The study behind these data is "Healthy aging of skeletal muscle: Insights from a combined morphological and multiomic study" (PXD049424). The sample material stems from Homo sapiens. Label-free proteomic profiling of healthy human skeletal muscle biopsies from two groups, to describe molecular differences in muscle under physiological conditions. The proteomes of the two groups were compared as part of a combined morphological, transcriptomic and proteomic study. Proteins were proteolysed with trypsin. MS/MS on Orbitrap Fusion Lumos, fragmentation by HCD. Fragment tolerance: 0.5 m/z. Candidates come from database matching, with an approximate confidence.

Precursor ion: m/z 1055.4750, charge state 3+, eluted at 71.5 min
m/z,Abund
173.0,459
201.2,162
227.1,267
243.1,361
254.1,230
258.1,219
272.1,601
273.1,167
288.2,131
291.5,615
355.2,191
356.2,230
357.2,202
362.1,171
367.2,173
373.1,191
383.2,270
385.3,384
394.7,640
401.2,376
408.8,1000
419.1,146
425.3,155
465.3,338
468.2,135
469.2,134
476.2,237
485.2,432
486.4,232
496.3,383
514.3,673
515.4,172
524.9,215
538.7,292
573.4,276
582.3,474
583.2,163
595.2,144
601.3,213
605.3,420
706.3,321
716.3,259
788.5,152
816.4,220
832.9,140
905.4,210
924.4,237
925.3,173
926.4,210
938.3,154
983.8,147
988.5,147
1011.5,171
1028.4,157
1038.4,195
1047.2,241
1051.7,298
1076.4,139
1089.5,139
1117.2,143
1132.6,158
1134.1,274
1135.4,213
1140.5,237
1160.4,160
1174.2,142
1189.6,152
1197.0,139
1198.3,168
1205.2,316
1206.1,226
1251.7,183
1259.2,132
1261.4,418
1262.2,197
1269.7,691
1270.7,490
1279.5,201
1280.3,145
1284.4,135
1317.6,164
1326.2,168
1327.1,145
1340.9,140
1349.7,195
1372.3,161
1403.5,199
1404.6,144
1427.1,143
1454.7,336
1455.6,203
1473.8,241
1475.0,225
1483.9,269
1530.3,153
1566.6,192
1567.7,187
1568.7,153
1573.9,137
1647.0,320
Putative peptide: SAILEIPSSTVEDAGQYNC(gsh)YIENASGK (prob. 35%)
Peak assignments: 1269.7 -> y21++, 514.3 -> b5, 272.1 -> b3, 605.3 -> y6, 385.3 -> b4, 496.3 -> b5-H2O, 706.3 -> b7-H2O, 1134.1 -> y18++, 476.2 -> y5, 254.1 -> b3-H2O, 1403.5 -> y10, 1566.6 -> y11, 1567.7 -> y11 13C, 367.2 -> b4-H2O, 515.4 -> b5 13C, 362.1 -> y4, 1326.2 -> y22++, 1404.6 -> y10 13C